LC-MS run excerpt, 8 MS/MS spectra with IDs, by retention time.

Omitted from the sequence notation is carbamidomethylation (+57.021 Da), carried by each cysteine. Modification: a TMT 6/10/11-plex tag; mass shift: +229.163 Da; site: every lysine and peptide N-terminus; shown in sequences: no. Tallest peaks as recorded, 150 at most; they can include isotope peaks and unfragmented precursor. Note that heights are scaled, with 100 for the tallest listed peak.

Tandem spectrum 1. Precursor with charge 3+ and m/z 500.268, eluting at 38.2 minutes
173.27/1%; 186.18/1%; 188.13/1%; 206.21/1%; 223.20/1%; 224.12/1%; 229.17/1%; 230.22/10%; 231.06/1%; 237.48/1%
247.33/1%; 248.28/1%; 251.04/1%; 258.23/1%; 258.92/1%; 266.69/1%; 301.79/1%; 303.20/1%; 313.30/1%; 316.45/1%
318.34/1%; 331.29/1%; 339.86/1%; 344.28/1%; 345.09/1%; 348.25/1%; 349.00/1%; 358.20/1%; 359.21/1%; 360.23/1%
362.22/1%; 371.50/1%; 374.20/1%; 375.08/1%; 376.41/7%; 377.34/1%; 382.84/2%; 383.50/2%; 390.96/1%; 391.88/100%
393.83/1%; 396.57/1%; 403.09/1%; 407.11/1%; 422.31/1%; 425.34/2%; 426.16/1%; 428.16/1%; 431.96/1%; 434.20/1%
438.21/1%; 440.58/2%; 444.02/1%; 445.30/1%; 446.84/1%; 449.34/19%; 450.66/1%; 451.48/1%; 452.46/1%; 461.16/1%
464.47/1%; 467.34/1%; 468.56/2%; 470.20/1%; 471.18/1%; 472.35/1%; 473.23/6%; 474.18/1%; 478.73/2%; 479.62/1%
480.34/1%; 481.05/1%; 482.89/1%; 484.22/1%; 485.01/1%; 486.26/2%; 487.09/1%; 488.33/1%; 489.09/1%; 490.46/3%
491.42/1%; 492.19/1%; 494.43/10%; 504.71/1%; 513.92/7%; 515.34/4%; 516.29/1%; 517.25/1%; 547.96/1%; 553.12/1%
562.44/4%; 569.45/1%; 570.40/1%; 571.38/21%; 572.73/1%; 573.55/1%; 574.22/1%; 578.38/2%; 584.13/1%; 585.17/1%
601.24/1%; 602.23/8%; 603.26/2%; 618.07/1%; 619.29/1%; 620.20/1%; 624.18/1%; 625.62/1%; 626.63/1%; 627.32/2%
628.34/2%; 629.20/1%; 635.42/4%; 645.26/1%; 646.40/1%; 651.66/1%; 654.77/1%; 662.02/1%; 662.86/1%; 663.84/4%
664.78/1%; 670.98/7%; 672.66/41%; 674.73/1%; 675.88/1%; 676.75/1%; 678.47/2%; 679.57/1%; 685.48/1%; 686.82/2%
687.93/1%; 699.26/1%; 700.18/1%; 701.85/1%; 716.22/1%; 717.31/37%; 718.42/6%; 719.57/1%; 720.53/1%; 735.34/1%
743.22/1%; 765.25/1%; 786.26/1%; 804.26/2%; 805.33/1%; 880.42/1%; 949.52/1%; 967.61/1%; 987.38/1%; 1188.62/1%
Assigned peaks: y1 +K = 376.41, y4^2 +SYR = 391.88, y5^2 +D = 449.34, y6^2 +E = 513.92, y7^2 +E = 578.38, b2 +NE = 473.23, b3 +E = 602.23, b4 +D = 717.31, b5 +S = 804.26, b7^2 +YR = 562.44, y2-NH3 = 515.34, precursor-H2O^3 = 494.43, y1 13C = 377.34, b2 13C = 474.18, y2-NH3 13C = 516.29, b3 13C = 603.26, b4 13C = 718.42, b5 13C = 805.33
Rank 1: NEEDSYRK
Match confidence: very high
Mods: only the fixed ones; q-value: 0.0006; Taxon: Paratrimastix pyriformis

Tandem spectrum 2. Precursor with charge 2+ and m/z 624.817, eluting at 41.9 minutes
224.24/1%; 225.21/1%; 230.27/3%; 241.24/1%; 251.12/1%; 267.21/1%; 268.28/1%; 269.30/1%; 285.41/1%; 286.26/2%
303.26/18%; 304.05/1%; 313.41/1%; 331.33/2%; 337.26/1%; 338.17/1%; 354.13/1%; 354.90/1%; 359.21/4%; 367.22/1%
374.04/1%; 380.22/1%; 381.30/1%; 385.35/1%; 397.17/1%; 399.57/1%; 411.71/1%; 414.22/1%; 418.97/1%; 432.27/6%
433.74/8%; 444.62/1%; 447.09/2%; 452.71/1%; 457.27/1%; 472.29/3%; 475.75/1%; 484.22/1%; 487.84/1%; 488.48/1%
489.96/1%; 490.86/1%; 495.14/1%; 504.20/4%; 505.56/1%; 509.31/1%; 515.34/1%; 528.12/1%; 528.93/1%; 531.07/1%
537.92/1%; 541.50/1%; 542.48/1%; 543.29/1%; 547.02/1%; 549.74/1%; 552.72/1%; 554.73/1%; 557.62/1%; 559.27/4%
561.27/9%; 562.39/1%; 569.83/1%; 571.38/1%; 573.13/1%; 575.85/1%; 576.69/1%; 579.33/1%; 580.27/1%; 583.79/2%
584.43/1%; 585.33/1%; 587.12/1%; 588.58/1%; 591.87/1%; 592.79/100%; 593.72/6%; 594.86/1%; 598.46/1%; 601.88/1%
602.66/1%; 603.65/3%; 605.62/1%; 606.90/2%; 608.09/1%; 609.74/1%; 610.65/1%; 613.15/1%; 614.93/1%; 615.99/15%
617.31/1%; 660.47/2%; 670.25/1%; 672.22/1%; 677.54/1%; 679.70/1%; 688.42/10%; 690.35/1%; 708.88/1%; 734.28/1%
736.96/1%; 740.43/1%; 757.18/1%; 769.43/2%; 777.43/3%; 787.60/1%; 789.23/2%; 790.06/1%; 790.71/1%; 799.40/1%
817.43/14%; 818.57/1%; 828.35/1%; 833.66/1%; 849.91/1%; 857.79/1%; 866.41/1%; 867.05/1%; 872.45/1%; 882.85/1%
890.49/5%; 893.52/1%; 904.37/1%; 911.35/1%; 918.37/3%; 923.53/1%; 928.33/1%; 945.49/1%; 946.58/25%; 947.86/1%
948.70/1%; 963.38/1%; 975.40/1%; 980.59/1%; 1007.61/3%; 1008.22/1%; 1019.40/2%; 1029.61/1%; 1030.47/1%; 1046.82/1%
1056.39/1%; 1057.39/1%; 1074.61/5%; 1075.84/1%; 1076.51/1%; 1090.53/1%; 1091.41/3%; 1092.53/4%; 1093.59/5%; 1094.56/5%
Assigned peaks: y2 +QR = 303.26, y3 +E = 432.27, y4 +E = 561.27, y6 +SE = 777.43, y7 +L = 890.49, b1 +E = 359.21, b2 +L = 472.29, b3 +S = 559.27, b4 +E = 688.42, b5 +E = 817.43, b6 +E = 946.58, b7 +Q = 1074.61, y2-NH3 = 286.26, a1 = 331.33, precursor-H2O^2 = 615.99, y4 13C = 562.39, b5 13C = 818.57
Rank 1: ELSEEEQR
Match confidence: very high
Mods: only the fixed ones; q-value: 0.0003; Taxon: Paratrimastix pyriformis

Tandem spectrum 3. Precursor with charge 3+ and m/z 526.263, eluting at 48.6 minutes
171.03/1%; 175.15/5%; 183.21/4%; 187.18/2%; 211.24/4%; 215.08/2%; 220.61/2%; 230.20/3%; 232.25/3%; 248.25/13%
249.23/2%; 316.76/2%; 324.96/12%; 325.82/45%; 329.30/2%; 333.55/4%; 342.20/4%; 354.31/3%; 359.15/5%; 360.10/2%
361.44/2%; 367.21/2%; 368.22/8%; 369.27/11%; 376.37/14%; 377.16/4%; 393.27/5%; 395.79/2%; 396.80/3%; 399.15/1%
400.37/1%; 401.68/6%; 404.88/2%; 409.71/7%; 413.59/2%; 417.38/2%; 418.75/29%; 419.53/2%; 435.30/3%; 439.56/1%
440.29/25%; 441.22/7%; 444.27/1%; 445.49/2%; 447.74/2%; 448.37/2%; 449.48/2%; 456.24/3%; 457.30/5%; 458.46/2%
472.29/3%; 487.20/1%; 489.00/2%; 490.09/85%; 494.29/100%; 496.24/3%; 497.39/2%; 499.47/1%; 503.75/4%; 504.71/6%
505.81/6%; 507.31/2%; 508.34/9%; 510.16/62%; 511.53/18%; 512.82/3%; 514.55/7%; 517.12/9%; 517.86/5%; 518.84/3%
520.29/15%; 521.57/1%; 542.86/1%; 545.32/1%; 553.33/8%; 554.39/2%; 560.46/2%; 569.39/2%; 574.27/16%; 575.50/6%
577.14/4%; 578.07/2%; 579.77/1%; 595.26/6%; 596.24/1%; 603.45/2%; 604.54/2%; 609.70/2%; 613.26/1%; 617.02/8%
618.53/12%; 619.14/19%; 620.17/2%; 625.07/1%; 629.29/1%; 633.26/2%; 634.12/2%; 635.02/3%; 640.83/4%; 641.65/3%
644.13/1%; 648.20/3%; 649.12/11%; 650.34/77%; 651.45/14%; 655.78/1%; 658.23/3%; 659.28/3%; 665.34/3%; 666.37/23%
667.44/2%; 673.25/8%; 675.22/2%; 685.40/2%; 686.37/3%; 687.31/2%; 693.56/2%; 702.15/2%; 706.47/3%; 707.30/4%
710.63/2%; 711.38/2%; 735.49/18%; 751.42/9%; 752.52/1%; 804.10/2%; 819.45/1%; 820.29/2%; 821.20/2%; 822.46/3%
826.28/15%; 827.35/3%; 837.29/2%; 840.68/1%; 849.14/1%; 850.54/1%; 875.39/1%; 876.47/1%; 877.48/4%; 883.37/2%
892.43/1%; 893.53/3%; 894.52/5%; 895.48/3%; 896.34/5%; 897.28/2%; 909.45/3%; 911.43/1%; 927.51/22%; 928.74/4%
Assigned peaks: y1 +R = 175.15, y2 +G = 232.25, y3 +H = 369.27, y4 +A = 440.29, y5 +I = 553.33, y6 +P = 650.34, y6^2 = 325.82, y7 +T = 751.42, y7^2 = 376.37, b1 +Y = 393.27, b2 +D = 508.34, b3 +S = 595.26, b4 +A = 666.37, b5 +C = 826.28, b6 +T = 927.51, precursor-H2O^3 = 520.29, y4 13C = 441.22, y5 13C = 554.39, b3 13C = 596.24, y6 13C = 651.45, b4 13C = 667.44, y7 13C = 752.52, b5 13C = 827.35
Rank 1: YDSACTPIAHGR
Match confidence: very high
Mods: only the fixed ones; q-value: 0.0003; Taxon: Paratrimastix pyriformis

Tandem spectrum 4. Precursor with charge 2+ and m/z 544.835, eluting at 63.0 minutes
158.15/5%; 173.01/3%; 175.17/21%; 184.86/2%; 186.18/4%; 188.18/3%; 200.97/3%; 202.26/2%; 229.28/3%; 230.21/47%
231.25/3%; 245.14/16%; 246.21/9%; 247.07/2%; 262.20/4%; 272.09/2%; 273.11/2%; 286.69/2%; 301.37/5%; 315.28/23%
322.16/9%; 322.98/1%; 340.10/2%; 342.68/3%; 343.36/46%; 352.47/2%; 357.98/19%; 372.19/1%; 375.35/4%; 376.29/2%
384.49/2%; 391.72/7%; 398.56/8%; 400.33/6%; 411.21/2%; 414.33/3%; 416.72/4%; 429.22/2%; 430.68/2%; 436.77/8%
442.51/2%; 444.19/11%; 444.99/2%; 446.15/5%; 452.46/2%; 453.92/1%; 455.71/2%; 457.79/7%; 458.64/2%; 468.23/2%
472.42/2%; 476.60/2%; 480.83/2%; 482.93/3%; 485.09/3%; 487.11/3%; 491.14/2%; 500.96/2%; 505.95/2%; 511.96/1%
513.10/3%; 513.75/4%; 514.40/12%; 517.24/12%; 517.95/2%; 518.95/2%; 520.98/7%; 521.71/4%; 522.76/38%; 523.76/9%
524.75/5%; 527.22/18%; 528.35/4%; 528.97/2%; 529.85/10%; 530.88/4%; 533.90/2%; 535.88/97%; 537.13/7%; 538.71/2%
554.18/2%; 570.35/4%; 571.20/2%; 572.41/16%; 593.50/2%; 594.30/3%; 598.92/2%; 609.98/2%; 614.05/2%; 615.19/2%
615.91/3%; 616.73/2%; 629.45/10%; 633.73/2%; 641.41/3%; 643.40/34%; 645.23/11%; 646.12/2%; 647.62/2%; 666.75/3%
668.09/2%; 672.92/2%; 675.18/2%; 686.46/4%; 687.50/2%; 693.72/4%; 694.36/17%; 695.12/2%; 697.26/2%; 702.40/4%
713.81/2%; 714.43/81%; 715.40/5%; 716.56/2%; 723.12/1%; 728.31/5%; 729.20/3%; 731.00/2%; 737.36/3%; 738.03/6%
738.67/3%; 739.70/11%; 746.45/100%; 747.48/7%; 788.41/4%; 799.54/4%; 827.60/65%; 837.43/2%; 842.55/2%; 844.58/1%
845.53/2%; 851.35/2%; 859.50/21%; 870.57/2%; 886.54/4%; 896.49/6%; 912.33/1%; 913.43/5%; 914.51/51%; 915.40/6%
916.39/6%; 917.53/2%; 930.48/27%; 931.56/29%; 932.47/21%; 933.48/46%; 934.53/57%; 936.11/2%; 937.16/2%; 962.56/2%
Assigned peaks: y1 +R = 175.17, y2 +S = 262.20, y3 +L = 375.35, y5 +AA = 517.24, y7 +TQ = 746.45, b1 +I = 343.36, b2 +T = 444.19, b3 +Q = 572.41, b4 +A = 643.40, b5 +A = 714.43, b6 +L = 827.60, b7 +S = 914.51, y1-NH3 = 158.15, y2-NH3 = 245.14, a1 = 315.28, precursor-H2O^2 = 535.88, b5 13C = 715.40, y7 13C = 747.48, b7 13C = 915.40
Rank 1: ITQAALSR
Match confidence: very high
Mods: only the fixed ones; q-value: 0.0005; Taxon: Paratrimastix pyriformis

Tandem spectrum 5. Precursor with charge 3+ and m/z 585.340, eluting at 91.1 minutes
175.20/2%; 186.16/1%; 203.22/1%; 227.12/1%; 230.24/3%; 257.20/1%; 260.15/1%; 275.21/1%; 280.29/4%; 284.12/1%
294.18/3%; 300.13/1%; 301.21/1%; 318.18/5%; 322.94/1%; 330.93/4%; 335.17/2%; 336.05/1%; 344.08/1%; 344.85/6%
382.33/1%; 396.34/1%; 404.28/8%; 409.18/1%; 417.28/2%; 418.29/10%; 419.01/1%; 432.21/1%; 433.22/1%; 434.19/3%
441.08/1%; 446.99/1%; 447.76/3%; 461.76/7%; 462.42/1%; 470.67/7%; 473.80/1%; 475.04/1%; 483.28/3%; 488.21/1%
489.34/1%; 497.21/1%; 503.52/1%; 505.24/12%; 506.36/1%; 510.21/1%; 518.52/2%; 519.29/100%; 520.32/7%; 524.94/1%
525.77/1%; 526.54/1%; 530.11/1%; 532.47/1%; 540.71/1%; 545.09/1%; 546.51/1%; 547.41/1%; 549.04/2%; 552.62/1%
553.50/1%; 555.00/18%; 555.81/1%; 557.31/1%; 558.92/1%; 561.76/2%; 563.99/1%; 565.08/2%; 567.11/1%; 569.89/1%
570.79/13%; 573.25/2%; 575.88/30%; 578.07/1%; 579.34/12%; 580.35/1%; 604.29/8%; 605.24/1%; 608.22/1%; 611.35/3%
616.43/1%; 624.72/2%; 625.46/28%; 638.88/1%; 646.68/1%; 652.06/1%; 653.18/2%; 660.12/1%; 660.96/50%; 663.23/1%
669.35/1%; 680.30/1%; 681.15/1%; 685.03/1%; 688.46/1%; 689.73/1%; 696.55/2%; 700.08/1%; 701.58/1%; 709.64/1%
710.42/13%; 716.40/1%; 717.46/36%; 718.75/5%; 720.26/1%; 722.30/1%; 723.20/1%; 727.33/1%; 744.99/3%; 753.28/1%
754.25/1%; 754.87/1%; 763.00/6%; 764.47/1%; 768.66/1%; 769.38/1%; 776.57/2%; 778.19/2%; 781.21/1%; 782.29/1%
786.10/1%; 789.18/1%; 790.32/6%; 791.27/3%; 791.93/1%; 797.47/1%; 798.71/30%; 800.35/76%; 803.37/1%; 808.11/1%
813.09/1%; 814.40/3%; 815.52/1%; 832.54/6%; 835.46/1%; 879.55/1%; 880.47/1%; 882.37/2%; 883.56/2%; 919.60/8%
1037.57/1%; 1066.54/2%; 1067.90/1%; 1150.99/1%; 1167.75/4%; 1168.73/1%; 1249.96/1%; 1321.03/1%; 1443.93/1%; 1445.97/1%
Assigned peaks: y1 +R = 175.20, y3 +VC = 434.19, y4 +A = 505.24, y5 +V = 604.29, y6 +L = 717.46, y7 +D = 832.54, y8 +S = 919.60, y9 +F = 1066.54, y10 +T = 1167.75, b2^2 +KT = 344.85, b3^2 +F = 418.29, b4^2 +S = 461.76, b5^2 +D = 519.29, b7^2 +LV = 625.46, b8^2 +A = 660.96, b9^2 +V = 710.42, y2-NH3 = 318.18, y7-H2O = 814.40, precursor-H2O^3 = 579.34, y4 13C = 506.36, y5 13C = 605.24, y7-H2O 13C = 815.52, y10 13C = 1168.73
Rank 1: KTFSDLVAVCR
Match confidence: very high
Mods: only the fixed ones; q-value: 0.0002; Taxon: Paratrimastix pyriformis

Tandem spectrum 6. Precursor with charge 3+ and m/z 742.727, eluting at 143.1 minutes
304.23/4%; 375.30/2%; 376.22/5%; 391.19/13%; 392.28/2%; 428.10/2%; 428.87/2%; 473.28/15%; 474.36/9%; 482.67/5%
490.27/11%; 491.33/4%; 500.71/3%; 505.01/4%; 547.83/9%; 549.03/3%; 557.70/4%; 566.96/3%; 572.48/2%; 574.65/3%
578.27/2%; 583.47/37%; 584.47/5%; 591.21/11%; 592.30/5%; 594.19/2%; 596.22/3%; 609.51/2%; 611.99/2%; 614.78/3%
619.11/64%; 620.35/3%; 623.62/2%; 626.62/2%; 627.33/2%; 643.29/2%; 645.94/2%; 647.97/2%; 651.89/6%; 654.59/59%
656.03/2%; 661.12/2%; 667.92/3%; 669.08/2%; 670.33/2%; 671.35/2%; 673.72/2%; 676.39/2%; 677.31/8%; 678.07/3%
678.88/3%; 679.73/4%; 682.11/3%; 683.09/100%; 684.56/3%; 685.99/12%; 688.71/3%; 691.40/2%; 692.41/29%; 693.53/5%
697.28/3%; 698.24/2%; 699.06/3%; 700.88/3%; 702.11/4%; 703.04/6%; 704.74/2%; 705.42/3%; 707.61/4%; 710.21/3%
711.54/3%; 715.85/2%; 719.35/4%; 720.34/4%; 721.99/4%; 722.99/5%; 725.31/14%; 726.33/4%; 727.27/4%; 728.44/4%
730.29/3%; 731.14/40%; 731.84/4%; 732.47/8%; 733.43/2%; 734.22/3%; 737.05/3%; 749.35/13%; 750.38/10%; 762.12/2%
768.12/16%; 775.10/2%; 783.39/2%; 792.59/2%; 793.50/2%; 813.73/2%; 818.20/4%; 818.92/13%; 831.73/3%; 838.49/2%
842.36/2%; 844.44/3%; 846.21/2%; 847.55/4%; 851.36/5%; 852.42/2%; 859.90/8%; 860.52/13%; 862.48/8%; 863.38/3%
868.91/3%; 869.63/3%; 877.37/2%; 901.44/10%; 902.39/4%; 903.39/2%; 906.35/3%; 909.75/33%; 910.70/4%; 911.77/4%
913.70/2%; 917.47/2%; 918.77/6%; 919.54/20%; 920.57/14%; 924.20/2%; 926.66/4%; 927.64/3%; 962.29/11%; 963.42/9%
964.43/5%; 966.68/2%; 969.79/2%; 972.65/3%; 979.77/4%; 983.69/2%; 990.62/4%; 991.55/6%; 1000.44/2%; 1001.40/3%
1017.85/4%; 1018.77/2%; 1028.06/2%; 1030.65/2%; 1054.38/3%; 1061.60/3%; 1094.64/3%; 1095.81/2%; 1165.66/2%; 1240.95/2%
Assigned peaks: y2 +ER = 304.23, y3 +S = 391.19, y4 +V = 490.27, y5 +T = 591.21, y6 +T = 692.41, y7 +G = 749.35, y8 +I = 862.48, y9 +G = 919.54, y10 +A = 990.62, y11 +A = 1061.60, b8 = 1094.64, b8^2 = 547.83, b9 +A = 1165.66, b9^2 = 583.47, b10^2 +A = 619.11, b11^2 +A = 654.59, b12^2 +G = 683.09, b14^2 +IG = 768.12, b15^2 +T = 818.92, b18^2 +TVS = 962.29, y4-NH3 = 473.28, y7-NH3 = 732.47, y9-H2O = 901.44, b17-H2O^2 = 909.75, y3 13C = 392.28, y4 13C = 491.33, y5 13C = 592.30, y6 13C = 693.53, y7-NH3 13C = 733.43, y8 13C = 863.38, y9-H2O 13C = 902.39, y9 13C = 920.57, b8 13C = 1095.81
Rank 1: TVFTDLGMAAAGIGTTVSER
Match confidence: very high
Mods: only the fixed ones; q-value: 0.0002; Taxon: Paratrimastix pyriformis

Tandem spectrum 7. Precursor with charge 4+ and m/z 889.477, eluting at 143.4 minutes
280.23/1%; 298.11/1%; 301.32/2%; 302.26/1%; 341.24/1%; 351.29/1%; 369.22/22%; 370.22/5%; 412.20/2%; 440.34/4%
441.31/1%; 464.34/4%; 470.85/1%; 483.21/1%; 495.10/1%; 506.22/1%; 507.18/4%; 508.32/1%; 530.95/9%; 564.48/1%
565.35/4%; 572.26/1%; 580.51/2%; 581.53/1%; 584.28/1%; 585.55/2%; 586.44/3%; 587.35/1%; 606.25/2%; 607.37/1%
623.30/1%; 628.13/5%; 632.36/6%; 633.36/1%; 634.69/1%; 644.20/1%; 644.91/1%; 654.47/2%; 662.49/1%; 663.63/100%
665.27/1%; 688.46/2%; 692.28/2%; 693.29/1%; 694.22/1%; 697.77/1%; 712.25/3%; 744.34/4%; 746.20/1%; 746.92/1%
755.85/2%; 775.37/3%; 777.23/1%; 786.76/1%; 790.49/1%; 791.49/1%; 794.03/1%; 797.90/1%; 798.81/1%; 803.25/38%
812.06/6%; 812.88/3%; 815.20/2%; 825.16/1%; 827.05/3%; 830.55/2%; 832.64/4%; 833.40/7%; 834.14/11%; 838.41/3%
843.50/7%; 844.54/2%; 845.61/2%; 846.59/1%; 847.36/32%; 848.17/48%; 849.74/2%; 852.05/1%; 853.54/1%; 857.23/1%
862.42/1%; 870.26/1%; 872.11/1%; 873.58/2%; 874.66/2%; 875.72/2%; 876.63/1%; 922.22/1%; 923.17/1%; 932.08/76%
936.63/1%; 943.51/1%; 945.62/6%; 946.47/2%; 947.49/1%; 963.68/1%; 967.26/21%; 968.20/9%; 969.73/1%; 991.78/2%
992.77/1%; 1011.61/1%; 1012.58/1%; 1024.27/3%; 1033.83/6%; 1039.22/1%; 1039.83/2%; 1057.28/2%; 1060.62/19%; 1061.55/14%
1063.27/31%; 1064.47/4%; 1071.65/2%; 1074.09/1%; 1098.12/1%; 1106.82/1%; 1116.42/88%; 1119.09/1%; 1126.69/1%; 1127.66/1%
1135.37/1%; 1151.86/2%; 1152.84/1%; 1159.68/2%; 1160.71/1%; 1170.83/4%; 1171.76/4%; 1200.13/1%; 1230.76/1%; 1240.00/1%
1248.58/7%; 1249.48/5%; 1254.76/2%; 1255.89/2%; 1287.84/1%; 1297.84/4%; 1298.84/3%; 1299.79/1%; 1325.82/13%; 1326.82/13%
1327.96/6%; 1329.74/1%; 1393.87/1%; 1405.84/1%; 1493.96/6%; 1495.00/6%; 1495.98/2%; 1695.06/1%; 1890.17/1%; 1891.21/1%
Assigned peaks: y3 +PPR = 369.22, y4 +A = 440.34, y7 +STF = 775.37, y10 +PST = 1060.62, y10^2 = 530.95, y11^2 +V = 580.51, y16^2 = 833.40, y19^2 +APV = 967.26, b1 +A = 301.32, b2 +Y = 464.34, b4 +PA = 632.36, b6 +PN = 843.50, b11 = 1325.82, b11^2 = 663.63, b15^2 = 847.36, y3 13C = 370.22, y4 13C = 441.31, b4 13C = 633.36, b6 13C = 844.54, y10 13C = 1061.55, b11 13C = 1326.82
Rank 1: AYPAPNPADQAPSLAPVPPALQVPSTSTFAPPR
Match confidence: high
Mods: only the fixed ones; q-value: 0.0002; Taxon: Paratrimastix pyriformis

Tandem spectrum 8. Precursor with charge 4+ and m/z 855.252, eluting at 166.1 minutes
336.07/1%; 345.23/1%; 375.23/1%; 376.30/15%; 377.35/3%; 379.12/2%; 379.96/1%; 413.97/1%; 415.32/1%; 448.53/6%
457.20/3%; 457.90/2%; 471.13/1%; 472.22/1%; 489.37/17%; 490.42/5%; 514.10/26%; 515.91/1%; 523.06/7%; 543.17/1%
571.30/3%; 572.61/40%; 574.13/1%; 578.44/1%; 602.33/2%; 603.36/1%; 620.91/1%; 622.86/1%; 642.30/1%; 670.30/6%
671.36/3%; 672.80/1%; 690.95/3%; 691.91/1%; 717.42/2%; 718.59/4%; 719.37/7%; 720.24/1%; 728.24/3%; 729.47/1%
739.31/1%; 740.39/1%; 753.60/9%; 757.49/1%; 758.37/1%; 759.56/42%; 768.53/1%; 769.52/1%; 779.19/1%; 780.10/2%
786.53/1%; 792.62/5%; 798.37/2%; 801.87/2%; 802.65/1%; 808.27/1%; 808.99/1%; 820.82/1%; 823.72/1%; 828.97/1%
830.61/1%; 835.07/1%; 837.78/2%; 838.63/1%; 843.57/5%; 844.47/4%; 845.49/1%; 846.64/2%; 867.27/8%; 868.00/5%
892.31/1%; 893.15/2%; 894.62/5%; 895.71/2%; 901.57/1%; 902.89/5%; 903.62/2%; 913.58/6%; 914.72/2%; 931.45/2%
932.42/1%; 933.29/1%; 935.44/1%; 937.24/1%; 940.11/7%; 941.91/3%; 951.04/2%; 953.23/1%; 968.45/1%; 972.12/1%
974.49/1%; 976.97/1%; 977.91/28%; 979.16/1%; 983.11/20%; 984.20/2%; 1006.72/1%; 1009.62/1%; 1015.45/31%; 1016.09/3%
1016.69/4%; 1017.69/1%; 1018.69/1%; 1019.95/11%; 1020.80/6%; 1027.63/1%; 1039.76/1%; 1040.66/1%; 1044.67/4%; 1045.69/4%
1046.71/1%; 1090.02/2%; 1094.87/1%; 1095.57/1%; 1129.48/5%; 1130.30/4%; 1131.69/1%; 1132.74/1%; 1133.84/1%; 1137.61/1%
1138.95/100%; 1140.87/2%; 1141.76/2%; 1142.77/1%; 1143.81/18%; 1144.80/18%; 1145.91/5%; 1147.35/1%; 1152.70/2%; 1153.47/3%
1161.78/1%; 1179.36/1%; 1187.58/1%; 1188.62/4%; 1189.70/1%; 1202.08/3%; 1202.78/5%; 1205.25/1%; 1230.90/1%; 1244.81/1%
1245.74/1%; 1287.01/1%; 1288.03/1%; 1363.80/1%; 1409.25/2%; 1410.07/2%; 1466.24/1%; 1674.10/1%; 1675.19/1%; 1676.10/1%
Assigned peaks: y1 +K = 376.30, y2 +L = 489.37, y5 +EDL = 846.64, y11^2 = 690.95, y14^2 +PVR = 867.27, y15^2 +A = 902.89, y19^3 = 759.56, b3 +DLL = 571.30, b4 +V = 670.30, b8 = 1044.67, b14^2 = 843.57, b17^2 +PVR = 1019.95, b7-H2O = 913.58, b9^2 or y14-H2O^3 = 572.61, b9 or b20-NH3^2 = 1143.81, y1 13C = 377.35, y2 13C = 490.42, b4 13C = 671.36, b7-H2O 13C = 914.72
Rank 1: DLLVSSSLVPTLCAPVRPPAVGLEDLLK
Match confidence: very high
Mods: only the fixed ones; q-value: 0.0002; Taxon: Paratrimastix pyriformis

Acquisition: Source organism: Paratrimastix pyriformis. Experimental condition: material: cells; tmt channels: differential centrifugation subcellular fractions (LOPIT). Enzymatic digestion was performed using trypsin. Peptides were fragmented with CID and the spectra were recorded on Orbitrap Fusion. Low-resolution MS/MS; allow 0.5 m/z on fragment masses.